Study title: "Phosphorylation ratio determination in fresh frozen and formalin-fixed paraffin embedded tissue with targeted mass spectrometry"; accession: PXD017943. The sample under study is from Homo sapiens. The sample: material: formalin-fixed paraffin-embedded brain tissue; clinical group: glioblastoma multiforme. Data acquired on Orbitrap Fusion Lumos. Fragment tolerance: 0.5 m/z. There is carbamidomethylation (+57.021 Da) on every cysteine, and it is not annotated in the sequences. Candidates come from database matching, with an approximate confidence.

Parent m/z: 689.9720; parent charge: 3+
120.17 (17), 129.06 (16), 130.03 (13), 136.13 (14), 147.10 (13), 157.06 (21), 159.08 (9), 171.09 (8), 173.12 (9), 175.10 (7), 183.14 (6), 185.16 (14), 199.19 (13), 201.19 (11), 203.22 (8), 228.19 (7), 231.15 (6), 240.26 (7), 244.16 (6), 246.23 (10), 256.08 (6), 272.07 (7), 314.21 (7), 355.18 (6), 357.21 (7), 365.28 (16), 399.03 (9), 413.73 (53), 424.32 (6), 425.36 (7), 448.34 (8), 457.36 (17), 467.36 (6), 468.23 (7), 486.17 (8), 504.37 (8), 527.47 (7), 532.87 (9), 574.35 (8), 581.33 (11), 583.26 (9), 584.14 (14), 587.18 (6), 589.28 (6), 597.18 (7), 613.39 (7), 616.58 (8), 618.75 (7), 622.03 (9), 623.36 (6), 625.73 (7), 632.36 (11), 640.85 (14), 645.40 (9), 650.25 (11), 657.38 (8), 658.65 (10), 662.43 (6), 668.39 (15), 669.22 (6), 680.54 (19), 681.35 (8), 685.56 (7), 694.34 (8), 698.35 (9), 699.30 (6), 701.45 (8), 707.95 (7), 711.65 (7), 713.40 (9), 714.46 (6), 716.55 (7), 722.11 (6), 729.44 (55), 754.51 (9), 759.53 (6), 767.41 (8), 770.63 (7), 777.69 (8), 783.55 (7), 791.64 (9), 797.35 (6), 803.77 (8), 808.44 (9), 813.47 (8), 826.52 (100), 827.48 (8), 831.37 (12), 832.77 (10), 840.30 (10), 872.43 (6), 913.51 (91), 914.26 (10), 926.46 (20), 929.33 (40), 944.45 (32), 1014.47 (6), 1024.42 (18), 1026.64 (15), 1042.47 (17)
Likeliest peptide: TESGEET(ph)DLISPPQEEVK
Chance of being right: 50%
Could also be: TES(ph)GEETDLISPPQEEVK (confidence 45%); T(ph)ESGEETDLISPPQEEVK (confidence 5%)
Too few site-determining ions to place the modification firmly.
Measured neutral mass: 2066.894 Da
Fragment annotation (top candidate):
y1	147.10
a2	203.22
y2-H2O	228.19
b2	231.15
y2	246.23
y6^2	365.28
y7^2	413.73
y8^2	457.36
b11^2	622.03
y5	632.36
y6	729.44
y7-H2O	808.44
y7	826.52
y7 isotope	827.48
b8-H3PO4	831.37
y8	913.51
b8	929.33
b9-H3PO4	944.45
b9-H2O	1024.42
y9	1026.64
b9	1042.47